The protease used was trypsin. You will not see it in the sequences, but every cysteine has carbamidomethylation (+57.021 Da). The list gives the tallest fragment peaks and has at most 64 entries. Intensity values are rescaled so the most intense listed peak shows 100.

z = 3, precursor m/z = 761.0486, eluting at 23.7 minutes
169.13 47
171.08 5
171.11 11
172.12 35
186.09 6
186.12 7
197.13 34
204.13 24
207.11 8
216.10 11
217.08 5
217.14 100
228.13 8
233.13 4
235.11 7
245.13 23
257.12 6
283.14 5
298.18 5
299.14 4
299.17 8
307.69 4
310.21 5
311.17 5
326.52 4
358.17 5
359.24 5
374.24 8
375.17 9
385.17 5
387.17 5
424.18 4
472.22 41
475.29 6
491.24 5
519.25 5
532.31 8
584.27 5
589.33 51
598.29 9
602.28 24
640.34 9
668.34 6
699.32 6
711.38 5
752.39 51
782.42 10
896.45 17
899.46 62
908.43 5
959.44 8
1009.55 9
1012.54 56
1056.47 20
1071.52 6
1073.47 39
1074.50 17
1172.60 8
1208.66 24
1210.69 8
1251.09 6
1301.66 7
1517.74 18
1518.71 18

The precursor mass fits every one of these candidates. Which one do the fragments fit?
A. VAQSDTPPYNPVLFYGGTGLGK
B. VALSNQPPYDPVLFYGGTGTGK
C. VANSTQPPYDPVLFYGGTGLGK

(A)
Per candidate, the matched b and y ions number 15 for A, 2 for B and 11 for C.

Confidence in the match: very likely, 90%
Assignments: 169.13 is internal PV-CO, 171.11 is b2, 186.12 is y2-H2O, 197.13 is internal PV, 204.13 is y2, 216.10 is internal QS, 217.08 is internal DT, 228.13 is internal GLG, 299.17 is b3, 310.21 is internal PVL, 311.17 is internal NPV, 358.17 is internal PPY, 374.24 is y4, 375.17 is internal PYN, 472.22 is internal PPYN, 475.29 is y5, 532.31 is y6, 584.27 is b6-H2O, 589.33 is y7, 602.28 is b6, 668.34 is internal PPYNPV, 699.32 is b7, 752.39 is y8, 899.46 is y9, 959.44 is b9, 1012.54 is y10, 1056.47 is b10-NH3, 1073.47 is b10, 1208.66 is y12